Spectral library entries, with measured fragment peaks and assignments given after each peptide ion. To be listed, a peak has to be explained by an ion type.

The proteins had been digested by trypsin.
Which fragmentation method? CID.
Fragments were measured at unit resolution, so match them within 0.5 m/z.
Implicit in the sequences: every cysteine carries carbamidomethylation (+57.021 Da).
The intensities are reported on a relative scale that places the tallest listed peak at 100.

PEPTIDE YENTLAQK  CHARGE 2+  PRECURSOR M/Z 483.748
'265.2': 31 <a2>
'293.2': 32 <b2>
'346.3': 17 <y3>
'407.3': 4 <b3>
'560.4': 17 <y5>
'603.4': 7 <b5-H2O>
'621.3': 4 <b5>
'656.5': 11 <y6-H2O>
'674.4': 100 <y6>
'675.4': 23 <y6 M+1>
'785.5': 4 <y7-H2O>
'803.5': 13 <y7>
'804.5': 4 <y7 M+1>
Certainty: 99%

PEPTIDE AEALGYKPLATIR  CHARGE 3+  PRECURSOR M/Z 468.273
'136.1': 3 <immonium Y>
'173.1': 3 <a2>
'193.1': 10 <b4²⁺>
'201.1': 8 <b2>
'272.2': 8 <b3>
'336.0': 8 <y6²⁺>
'385.3': 3 <b4>
'481.5': 5 <y8²⁺>
'510.0': 62 <y9²⁺>
'566.6': 32 <y10²⁺>
'602.1': 100 <y11²⁺>
'605.3': 2 <b6>
'666.7': 4 <y12²⁺>
'670.5': 6 <y6>
'671.6': 2 <y6 M+1>
Certainty: 99%